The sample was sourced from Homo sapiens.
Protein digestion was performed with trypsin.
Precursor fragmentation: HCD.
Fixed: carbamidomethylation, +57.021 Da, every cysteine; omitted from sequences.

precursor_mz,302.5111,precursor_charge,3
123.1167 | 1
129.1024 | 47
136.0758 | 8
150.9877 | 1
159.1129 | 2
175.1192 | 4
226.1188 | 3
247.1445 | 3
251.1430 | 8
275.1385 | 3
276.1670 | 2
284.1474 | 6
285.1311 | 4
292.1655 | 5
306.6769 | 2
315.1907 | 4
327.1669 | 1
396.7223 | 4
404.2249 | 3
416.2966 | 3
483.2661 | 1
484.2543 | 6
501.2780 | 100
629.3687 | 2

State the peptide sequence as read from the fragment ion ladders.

Precursor: m/z 302.5111; charge: 3+; neutral mass: 904.511 Da.

y ladder (C-terminus first), start = water + proton (19.018):
y1 175.1192: +156.1014 = R
y2 276.1670: +101.0478 = T
y3 404.2249: +128.0579 = Q
y4 501.2780: +97.0531 = P
y5 629.3687: +128.0907 = K
The gap from the last y ion to the whole peptide (MH+) is 276.15, which corresponds to a gap that may be L/I + Y (this step gives no order)

From these steps alone: [276.15 Da]KPQTR.

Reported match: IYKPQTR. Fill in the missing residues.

IY weighs 276.147, for the gap of 276.15.
Its calculated mass is 904.513 Da, and the precursor gives 904.511.

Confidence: 99%
Matched peaks: imm. Y = 136.08; y1 = 175.12; internal-PQ = 226.12; y4++ = 251.14; y2 = 276.17; internal-YK = 292.17; b5-H2O++ = 306.68; y5++ = 315.19; internal-PQT = 327.17; y6++ = 396.72; y3 = 404.22; y4-H2O = 483.27; y4-NH3 = 484.25; y4 = 501.28; y5 = 629.37